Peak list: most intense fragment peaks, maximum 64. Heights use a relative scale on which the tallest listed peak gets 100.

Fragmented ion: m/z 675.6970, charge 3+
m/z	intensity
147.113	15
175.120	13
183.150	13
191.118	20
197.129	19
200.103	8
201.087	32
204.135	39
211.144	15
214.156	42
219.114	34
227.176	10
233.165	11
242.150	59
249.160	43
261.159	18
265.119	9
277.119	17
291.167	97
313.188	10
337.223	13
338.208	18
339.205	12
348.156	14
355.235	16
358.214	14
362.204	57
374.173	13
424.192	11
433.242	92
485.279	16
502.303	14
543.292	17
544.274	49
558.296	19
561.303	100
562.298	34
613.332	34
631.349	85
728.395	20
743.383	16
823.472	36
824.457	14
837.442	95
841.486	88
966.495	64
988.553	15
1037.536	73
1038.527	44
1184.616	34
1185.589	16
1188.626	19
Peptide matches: {"QILFEPLFAEYIQAASGK": 0.99}
PTMs: none | Share of listed intensity explained: 85% | Bonds covered: 15 of 17
Marked peaks:
| m/z | ion |
|---|---|
| 147.113 | y_1 |
| 183.150 | int PL-28 |
| 191.118 | int FA-28 |
| 200.103 | int QA |
| 201.087 | int AE |
| 204.135 | y_2 |
| 211.144 | int PL |
| 214.156 | a_2 |
| 219.114 | int FA |
| 227.176 | int IL |
| 233.165 | int LF-28 |
| 242.150 | b_2 |
| 261.159 | int LF |
| 277.119 | int FE |
| 291.167 | y_3 |
| 313.188 | int IQA |
| 337.223 | b_3-18 |
| 338.208 | b_3-17 |
| 348.156 | int FAE |
| 355.235 | b_3 |
| 358.214 | int PLF |
| 362.204 | y_4 |
| 374.173 | int FEP |
| 433.242 | y_5 |
| 485.279 | b_4-17 |
| 502.303 | b_4 |
| 543.292 | y_6-18 |
| 544.274 | y_6-17 |
| 558.296 | int PLFAE |
| 561.303 | y_6 |
| 613.332 | b_5-18 |
| 631.349 | b_5 |
| 728.395 | b_6 |
| 823.472 | b_7-18 |
| 824.457 | b_7-17 |
| 837.442 | y_8 |
| 841.486 | b_7 |
| 966.495 | y_9 |
| 988.553 | b_8 |
| 1037.536 | y_10 |
| 1188.626 | b_10 |

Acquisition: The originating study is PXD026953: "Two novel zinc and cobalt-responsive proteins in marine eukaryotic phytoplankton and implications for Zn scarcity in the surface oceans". Experimental condition: organism: Thalassiosira pseudonana; strain: CCMP1335; material: whole cells; treatment: zinc added (no cobalt); time: log phase; medium: EDTA-buffered trace metal seawater medium. Protease: trypsin. Data were collected on Q Exactive.